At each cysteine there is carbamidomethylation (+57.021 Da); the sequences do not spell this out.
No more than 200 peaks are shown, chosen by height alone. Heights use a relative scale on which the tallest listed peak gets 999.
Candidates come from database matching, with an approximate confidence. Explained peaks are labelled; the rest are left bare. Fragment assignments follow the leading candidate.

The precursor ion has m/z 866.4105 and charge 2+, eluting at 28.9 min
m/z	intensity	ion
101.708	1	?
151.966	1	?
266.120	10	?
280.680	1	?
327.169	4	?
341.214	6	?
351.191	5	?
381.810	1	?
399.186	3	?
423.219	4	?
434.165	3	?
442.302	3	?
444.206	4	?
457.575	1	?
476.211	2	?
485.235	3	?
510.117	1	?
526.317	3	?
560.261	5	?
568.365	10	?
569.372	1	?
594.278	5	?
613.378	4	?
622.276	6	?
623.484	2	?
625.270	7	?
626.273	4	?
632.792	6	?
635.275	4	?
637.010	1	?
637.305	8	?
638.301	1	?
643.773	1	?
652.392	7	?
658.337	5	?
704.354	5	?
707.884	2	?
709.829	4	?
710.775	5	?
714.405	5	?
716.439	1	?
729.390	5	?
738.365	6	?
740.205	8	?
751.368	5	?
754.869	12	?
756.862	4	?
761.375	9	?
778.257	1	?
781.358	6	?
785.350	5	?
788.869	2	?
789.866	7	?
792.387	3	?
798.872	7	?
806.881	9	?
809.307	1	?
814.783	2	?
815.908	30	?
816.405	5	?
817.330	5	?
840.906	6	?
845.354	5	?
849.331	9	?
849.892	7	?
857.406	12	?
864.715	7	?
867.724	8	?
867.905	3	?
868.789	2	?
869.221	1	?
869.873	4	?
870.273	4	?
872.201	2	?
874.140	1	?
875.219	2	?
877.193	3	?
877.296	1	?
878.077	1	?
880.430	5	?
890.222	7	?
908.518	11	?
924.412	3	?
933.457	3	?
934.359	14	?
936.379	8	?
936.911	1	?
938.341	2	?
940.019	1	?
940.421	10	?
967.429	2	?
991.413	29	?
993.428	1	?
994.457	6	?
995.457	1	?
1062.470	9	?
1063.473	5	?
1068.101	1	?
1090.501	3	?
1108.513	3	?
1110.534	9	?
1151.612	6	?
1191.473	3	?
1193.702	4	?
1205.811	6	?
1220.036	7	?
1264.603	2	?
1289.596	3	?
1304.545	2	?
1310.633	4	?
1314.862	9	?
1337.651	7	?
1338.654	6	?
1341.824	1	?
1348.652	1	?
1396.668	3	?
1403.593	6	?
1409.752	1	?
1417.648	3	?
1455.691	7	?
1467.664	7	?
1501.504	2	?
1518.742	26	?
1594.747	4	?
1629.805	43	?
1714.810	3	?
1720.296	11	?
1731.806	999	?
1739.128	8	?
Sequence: no peptide assigned

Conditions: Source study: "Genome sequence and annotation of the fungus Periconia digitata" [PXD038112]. Taxon: Periconia digitata. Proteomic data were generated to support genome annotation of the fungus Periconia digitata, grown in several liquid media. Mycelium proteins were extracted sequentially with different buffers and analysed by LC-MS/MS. For digestion, trypsin was used. Instrument | timsTOF Pro.